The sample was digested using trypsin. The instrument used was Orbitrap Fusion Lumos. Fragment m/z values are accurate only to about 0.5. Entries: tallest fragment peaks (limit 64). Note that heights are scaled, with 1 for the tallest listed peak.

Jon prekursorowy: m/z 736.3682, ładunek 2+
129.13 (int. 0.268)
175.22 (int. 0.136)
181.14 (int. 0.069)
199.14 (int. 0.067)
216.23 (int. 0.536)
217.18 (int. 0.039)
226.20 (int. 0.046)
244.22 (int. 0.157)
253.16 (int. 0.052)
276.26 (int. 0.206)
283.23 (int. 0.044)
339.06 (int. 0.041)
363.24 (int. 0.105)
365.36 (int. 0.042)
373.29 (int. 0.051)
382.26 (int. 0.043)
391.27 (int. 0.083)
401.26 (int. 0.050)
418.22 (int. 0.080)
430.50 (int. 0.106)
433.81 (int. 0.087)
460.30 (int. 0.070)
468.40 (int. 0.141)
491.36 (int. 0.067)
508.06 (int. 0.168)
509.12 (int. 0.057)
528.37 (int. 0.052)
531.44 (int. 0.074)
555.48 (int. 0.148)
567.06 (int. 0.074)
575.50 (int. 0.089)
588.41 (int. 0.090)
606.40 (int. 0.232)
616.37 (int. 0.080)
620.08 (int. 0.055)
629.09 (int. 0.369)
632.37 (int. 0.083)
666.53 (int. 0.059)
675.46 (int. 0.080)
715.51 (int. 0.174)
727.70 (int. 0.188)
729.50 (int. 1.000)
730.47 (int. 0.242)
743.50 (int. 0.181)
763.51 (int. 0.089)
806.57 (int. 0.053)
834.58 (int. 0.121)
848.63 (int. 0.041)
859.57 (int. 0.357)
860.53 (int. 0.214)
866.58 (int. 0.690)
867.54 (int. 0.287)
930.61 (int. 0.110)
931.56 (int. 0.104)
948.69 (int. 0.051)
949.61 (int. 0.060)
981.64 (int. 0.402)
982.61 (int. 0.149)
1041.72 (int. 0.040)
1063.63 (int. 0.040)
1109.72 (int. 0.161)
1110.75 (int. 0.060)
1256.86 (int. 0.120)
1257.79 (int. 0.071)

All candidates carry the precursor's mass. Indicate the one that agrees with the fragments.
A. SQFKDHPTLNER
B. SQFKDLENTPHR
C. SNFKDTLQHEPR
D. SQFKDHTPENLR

A
Looking at matched b and y ions, we get 18 for A, 14 for B, 4 for C and 16 for D.

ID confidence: secure
Fragment matches: 175.22 y1 +R, 418.22 y3 +NE, 531.44 y4 +L, 632.37 y5 +T, 729.50 y6 +P, 365.36 y6++, 866.58 y7 +H, 433.81 y7++, 981.64 y8 +D, 1109.72 y9 +K, 555.48 y9++, 1256.86 y10 +F, 629.09 y10++, 216.23 b2 +SQ, 363.24 b3 +F, 491.36 b4 +K, 606.40 b5 +D, 743.50 b6 +H, 401.26 y3-NH3, 848.63 y7-H2O, 620.08 y10-H2O++, 199.14 b2-NH3, 588.41 b5-H2O, 715.51 a6, 727.70 precursor-H2O++, 730.47 y6 M+1, 867.54 y7 M+1, 982.61 y8 M+1, 1110.75 y9 M+1, 1257.79 y10 M+1